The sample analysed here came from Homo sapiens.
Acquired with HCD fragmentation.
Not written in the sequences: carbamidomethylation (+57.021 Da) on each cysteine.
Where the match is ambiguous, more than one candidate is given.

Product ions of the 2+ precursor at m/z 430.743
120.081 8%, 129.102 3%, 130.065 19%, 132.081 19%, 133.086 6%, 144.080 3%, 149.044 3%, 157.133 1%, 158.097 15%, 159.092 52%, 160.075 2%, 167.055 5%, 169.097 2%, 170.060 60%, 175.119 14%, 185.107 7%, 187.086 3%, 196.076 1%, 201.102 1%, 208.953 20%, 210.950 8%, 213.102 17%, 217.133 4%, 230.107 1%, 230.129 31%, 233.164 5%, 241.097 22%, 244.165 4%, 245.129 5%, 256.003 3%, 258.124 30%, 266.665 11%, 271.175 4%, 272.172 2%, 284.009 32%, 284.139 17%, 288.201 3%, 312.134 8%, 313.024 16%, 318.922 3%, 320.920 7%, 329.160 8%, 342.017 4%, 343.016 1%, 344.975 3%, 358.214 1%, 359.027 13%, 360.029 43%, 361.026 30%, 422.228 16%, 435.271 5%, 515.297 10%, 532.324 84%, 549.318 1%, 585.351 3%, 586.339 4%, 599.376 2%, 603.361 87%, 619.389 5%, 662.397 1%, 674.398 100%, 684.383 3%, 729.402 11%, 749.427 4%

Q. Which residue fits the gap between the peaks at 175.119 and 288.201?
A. The residue mass of leucine or isoleucine (L/I) is 113.084, which matches the gap of 113.082.

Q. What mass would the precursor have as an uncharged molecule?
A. A neutral mass of 859.471 Da follows from (m/z − 1.00728) × 2.

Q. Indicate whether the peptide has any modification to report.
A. Modifications to report: none.

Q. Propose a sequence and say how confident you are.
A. WAAPFLR - high, 99%

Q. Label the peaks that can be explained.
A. 120.081 is Imm-F | 159.092 is Imm-W | 169.097 is internal-AP | 175.119 is y1 | 217.133 is internal-PF-CO | 230.129 is a2 | 245.129 is internal-PF | 258.124 is b2 | 266.665 is y4(2+) | 271.175 is y2-NH3 | 288.201 is y2 | 329.160 is b3 | 358.214 is internal-PFL | 422.228 is parent-NH3(2+) | 435.271 is y3 | 515.297 is y4-NH3 | 532.324 is y4 | 586.339 is y5-NH3 | 603.361 is y5 | 674.398 is y6

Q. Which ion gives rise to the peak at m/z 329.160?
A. The peak at m/z 329.160 is b3: the first 3 residues (WAA), charge 1+.

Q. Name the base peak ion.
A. The ion y6 gives the peak at m/z 674.398; it corresponds to the last 6 residues (AAPFLR), charge 1+.

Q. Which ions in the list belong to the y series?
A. y1, y2, y3, y4, y5 and y6.